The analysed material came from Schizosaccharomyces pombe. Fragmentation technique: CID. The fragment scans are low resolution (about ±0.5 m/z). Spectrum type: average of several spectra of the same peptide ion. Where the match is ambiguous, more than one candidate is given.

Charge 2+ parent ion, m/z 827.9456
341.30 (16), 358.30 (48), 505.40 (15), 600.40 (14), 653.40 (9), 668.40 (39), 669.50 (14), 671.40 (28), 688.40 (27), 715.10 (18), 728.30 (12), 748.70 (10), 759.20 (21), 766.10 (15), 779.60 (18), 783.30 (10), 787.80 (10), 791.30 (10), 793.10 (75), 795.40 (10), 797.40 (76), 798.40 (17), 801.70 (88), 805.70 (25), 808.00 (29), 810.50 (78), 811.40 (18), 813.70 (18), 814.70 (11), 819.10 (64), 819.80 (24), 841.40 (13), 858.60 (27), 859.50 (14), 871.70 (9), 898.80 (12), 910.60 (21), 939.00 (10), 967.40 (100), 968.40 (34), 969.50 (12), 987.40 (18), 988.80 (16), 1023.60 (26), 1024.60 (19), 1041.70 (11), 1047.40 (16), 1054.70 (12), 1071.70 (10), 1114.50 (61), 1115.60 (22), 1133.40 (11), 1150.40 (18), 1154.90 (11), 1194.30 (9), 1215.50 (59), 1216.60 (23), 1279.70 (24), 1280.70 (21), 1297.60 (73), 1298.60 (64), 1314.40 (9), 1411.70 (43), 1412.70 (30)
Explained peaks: y3 = 358.30, y4 = 505.40, y5 = 668.40, y6 = 797.40, y7 = 910.60, y8 = 967.40, y9 = 1114.50, y10 = 1215.50, y12^2+ = 715.10, b3 = 341.30, b6 = 688.40, b8 = 858.60, b9 = 987.40, b11 = 1297.60, b12 = 1411.70, b6-17 = 671.40, b7-17 = 728.30, b8-17 = 841.40, b11-18 = 1279.70, precursor-18^2+ = 819.10, y5 iso1 = 669.50, y6 iso1 = 798.40, b8 iso1 = 859.50, y8 iso1 = 968.40, y9 iso1 = 1115.60, y10 iso1 = 1216.60, b11-18 iso1 = 1280.70, b11 iso1 = 1298.60, b12 iso1 = 1412.70
Best match: LLNVTFGIEYFNPK
Conf.: 99%
PTMs: none; Chemical formula: C80H119N17O21; Share of listed intensity explained: 59%; Protein: Nucleoporin nup184 (nup184, Q9P7M8); Position in protein: 772-785; Protein's organism: Schizosaccharomyces pombe